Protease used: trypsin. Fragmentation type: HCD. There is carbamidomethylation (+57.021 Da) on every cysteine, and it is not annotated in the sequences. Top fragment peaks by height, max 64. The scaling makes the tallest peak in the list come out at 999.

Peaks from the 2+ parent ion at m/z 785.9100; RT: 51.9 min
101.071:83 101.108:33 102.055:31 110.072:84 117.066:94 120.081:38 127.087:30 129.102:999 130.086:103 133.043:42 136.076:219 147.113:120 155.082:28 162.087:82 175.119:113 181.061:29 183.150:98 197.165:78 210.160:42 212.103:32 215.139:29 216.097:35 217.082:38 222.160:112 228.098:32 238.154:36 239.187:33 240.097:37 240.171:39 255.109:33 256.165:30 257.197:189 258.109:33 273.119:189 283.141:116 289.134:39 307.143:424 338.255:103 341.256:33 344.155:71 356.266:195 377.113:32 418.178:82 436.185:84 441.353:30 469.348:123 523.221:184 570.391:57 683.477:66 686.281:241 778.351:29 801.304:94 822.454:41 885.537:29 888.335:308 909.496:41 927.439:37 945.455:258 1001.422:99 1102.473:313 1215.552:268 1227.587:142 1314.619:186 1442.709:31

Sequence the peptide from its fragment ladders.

The uncharged mass of the precursor at m/z 785.9100 (2+) is 1569.805 Da.

For the y series, read from the C-terminus and start from water plus a proton (19.018):
y1 147.113: +128.095 = K
y2 307.143: +160.030 = C(+57.02)
y3 436.185: +129.042 = E
y4 523.221: +87.036 = S
y5 686.281: +163.060 = Y
y6 801.304: +115.023 = D
y7 888.335: +87.031 = S
y8 1001.422: +113.087 = L/I
y9 1102.473: +101.051 = T
y10 1215.552: +113.079 = L/I
y11 1314.619: +99.067 = V
y12 1442.709: +128.090 = K
The last y ion falls 128.10 short of MH+, which corresponds to K

b ladder, read from the N-terminal end, beginning with a proton (1.007):
b2 257.197: +256.190 = possibly K + K
b3 356.266: +99.069 = V
b4 469.348: +113.082 = L/I
b5 570.391: +101.043 = T
b6 683.477: +113.086 = L/I
b8 885.537: +202.060 = a gap that fits A + M, or D + S (order open)

The peptide in the match is KKVITISDYSECK, at 1569.807 Da by calculation. Note that the steps do not separate L from I.

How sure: firm
Fragment annotation: 101.11: a1; 102.06: imm. E; 129.10: y1-H2O; 130.09: y1-NH3; 133.04: imm. C(cam); 136.08: imm. Y; 147.11: y1; 215.14: int. IT; 217.08: int. SE; 239.19: b2-H2O; 240.17: b2-NH3; 257.20: b2; 289.13: y2-H2O; 307.14: y2; 338.26: b3-H2O; 341.26: int. KVI; 356.27: b3; 377.11: int. SEC; 418.18: y3-H2O; 436.19: y3; 441.35: a4; 469.35: b4; 523.22: y4; 570.39: b5; 683.48: b6; 686.28: y5; 801.30: y6; 885.54: b8; 888.34: y7; 1001.42: y8; 1102.47: y9; 1215.55: y10; 1314.62: y11; 1442.71: y12